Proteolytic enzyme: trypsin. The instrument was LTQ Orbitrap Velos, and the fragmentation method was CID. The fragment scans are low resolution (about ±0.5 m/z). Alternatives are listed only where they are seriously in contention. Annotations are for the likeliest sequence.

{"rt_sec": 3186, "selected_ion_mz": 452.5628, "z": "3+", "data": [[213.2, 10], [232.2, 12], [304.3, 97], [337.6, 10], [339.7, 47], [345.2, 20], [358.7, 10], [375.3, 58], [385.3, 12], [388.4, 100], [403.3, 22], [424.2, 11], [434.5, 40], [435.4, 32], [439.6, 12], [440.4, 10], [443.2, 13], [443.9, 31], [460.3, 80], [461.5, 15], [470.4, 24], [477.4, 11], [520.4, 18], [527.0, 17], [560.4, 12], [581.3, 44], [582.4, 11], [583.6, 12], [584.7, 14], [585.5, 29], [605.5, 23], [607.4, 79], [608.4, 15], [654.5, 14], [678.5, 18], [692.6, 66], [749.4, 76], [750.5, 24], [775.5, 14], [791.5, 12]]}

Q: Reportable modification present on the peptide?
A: No.

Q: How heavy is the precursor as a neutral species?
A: Multiplying (m/z − 1.00728) by 3 gives a neutral mass of 1354.667 Da.

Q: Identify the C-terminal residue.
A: Arginine [R].

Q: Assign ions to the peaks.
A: y_2+ 304.3, y_3+ 403.3, y_4+ 460.3, y_5+ 607.4, y_7+ 775.5, y_7++ 388.4, b_5+ 581.3, b_7+ 749.4, b_7++ 375.3, b_9++ 477.4, b_10++ 527.0, y_3-H2O+ 385.3, b_3-H2O+ 345.2, y_6++ or b_6++ 339.7, y_6+ or b_6+ 678.5, y_4+ isotope 461.5, b_5+ isotope 582.4, y_5+ isotope 608.4, b_7+ isotope 750.5

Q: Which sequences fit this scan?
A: {"FSQAFPAFGVER": 0.99}

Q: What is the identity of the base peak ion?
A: m/z 388.4 is y_7++: the last 7 residues (PAFGVER), charge 2+.

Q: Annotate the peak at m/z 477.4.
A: Assignment for m/z 477.4: b_9++, i.e. the first 9 residues (FSQAFPAFG), charge 2+.

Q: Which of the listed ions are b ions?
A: b5, b7, b9 and b10.